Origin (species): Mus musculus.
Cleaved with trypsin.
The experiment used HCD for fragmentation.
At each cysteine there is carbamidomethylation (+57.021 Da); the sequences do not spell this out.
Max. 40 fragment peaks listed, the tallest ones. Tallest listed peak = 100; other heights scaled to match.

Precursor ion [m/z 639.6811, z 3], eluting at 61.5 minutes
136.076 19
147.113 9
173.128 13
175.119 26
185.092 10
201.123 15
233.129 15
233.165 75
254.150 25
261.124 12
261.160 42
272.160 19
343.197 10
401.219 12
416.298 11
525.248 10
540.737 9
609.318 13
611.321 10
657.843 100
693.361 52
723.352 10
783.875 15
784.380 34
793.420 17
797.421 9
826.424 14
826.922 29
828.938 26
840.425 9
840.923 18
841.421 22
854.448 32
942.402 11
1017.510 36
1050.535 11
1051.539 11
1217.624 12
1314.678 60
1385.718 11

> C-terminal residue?
Arginine (R).

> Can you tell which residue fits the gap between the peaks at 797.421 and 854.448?
The spacing comes out at 57.027. That corresponds to glycine (G), residue mass 57.021.

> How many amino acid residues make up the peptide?
Peptide length = 17 residues.

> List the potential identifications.
1. IFASIAPSIYGHEDIKR (prob. 99%)

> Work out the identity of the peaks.
136.076 imm. Y
173.128 internal SI-CO
175.119 y1
185.092 internal PS
201.123 internal SI
233.165 a2
254.150 internal ASI-H2O
261.160 b2
272.160 internal ASI
343.197 internal ASIA
401.219 b4-H2O
416.298 y3
609.318 y10^2
657.843 y11^2
693.361 y12^2
793.420 y14^2
797.421 y6
828.938 y15^2
854.448 y7
1017.510 y8
1217.624 y10
1314.678 y11
1385.718 y12

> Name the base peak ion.
You are looking at y11^2 at m/z 657.843, which corresponds to the last 11 residues (PSIYGHEDIKR), charge 2+.

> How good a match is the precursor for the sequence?
The error is +3.1 ppm, given a calculated m/z of 639.6791.

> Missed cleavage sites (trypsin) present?
Missed after K16; count 1.

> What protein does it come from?
DNA replication licensing factor MCM2 (Mcm2, P97310), residues 477 to 493.